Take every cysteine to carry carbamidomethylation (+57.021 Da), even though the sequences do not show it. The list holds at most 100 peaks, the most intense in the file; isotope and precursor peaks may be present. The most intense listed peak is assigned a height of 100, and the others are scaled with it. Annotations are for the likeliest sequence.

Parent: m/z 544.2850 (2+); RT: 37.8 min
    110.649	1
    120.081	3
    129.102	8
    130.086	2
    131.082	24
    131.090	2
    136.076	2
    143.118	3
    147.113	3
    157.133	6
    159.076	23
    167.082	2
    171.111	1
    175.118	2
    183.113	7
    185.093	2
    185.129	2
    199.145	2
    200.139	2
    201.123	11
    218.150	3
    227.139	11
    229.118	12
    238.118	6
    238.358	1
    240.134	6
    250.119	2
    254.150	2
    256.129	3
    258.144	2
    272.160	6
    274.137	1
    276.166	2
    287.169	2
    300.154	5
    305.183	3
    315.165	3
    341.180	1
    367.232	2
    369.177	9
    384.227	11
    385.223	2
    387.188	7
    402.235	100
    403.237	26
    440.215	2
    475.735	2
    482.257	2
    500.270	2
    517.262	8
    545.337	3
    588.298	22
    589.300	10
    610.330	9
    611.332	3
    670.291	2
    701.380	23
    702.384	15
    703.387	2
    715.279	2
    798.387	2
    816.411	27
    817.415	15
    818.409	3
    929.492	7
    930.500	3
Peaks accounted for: 147.11 is y(1) +K | 218.15 is y(2) +A | 305.18 is y(3) +S | 402.24 is y(4) +P | 517.26 is y(5) +D | 588.30 is y(6) +A | 701.38 is y(7) +L | 816.41 is y(8) +D | 929.49 is y(9) +L | 159.08 is b(2) +SA | 272.16 is b(3) +L | 387.19 is b(4) +D | 500.27 is b(5) +L | 129.10 is y(1)-H2O | 130.09 is y(1)-NH3 | 200.14 is y(2)-H2O | 201.12 is y(2)-NH3 | 287.17 is y(3)-H2O | 384.23 is y(4)-H2O | 254.15 is b(3)-H2O | 369.18 is b(4)-H2O | 482.26 is b(5)-H2O | 131.08 is a(2) | 157.13 is internal AL-CO | 167.08 is internal PS-H2O | 185.09 is internal PS | 185.13 is internal AL | 229.12 is internal LD | 238.12 is internal PSA-H2O | 256.13 is internal PSA | 300.15 is internal ALD | 403.24 is y(4) isotope | 589.30 is y(6) isotope | 702.38 is y(7) isotope | 703.39 is y(7) 2nd isotope | 817.42 is y(8) isotope | 930.50 is y(9) isotope
Proposed peptide: SALDLADPSAK
Certainty: almost certain
Runners-up: none close
Calculated monoisotopic mass: 1086.5557 Da
Precursor mass error: -0.2 ppm
Protein's organism: Homo sapiens
Measured neutral mass: 1086.555 Da
Residues the ladder does not order: S1-A2

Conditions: The analysed material came from Homo sapiens. Peptides were produced with trypsin as the protease. Fragmentation: HCD.